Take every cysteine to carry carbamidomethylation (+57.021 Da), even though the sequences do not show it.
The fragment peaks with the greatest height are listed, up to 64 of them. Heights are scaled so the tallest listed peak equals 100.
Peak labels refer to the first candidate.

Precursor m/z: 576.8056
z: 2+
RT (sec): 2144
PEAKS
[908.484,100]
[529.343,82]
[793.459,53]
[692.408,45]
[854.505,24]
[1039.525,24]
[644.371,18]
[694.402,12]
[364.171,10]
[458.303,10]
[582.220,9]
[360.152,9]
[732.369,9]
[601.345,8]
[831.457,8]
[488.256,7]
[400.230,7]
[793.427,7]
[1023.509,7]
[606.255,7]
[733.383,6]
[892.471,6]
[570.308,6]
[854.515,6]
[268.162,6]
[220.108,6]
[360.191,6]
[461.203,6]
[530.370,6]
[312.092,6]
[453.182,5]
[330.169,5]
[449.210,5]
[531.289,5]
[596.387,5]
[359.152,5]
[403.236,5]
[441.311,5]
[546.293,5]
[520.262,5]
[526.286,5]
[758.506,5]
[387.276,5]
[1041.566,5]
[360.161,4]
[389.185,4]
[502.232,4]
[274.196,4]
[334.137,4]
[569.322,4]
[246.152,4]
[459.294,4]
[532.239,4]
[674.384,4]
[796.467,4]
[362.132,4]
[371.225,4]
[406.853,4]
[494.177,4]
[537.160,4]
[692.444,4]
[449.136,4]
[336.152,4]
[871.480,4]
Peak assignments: 360.161 b3, 387.276 y3, 458.303 y4, 461.203 b4, 520.262 y9++, 529.343 y5, 606.255 b5-H2O, 692.408 y6, 793.459 y7, 908.484 y8, 1039.525 y9
Hits:
- LMDTYAALVR - 99%
Modifications: none
Calculated monoisotopic mass: 1151.6009 Da
Matched intensity: 51%
Bonds covered: 7 of 9
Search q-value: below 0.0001
Protein: Branched-chain-amino-acid aminotransferase (ilvE, A0A0H3CB77)
Protein's organism: Caulobacter vibrioides
Precursor neutral mass: 1151.597 Da

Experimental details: Sample from Caulobacter vibrioides NA1000. Sample details: strain: NA1000; medium: PYE. The digestion used trypsin. Instrument | timsTOF Pro.